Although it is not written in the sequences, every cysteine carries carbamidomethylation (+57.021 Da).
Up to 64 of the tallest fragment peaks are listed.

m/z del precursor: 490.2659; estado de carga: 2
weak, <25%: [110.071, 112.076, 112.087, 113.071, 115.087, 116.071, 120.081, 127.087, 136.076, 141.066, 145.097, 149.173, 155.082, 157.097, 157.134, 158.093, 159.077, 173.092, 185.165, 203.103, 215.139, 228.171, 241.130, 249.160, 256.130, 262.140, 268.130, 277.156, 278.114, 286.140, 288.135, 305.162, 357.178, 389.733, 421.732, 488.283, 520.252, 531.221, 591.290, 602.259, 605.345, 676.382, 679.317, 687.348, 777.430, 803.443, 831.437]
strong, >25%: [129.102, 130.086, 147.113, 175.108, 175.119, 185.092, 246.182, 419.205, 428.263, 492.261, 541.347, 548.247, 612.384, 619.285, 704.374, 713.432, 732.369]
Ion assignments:
| m/z | ion |
|---|---|
| 175.119 | y1 |
| 492.261 | y4 |
| 605.345 | y5 |
| 676.382 | y6 |
| 777.430 | y7 |
| 203.103 | b2 |
| 158.093 | y1-NH3 |
| 428.263 | y4-CH4SO |
| 541.347 | y5-CH4SO |
| 612.384 | y6-CH4SO |
| 713.432 | y7-CH4SO |
| 185.092 | b2-H2O |
| 286.140 | b3-H2O |
| 357.178 | b4-H2O |
| 175.108 | a2 |
| 112.087 | immonium R-NH3 |
Best match: TTTALGIM[Oxidation]R (99%)
Formula: C40H74N12O14S
Explained intensity: 32%
Backbone bonds with an ion: 5 of 8
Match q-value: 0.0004
Source protein: ABC transporter, ATP-binding protein (oppD2, D5RBV0)
Location: 50-58
Organism: Fusobacterium nucleatum
Measured neutral mass: 978.517 Da
Order taken from the database: G6-M8
Likely co-fragmented peptide: RFDEAIVK (2+, m/z 489.27): y1 147.113, y2 246.182, b3 419.205, b4 548.247, b5 619.285, b6 732.369, b7 831.437

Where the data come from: Source organism: Fusobacterium nucleatum subsp. nucleatum ATCC 23726. The digestion used trypsin. Precursors were fragmented using HCD; instrument: Orbitrap Fusion.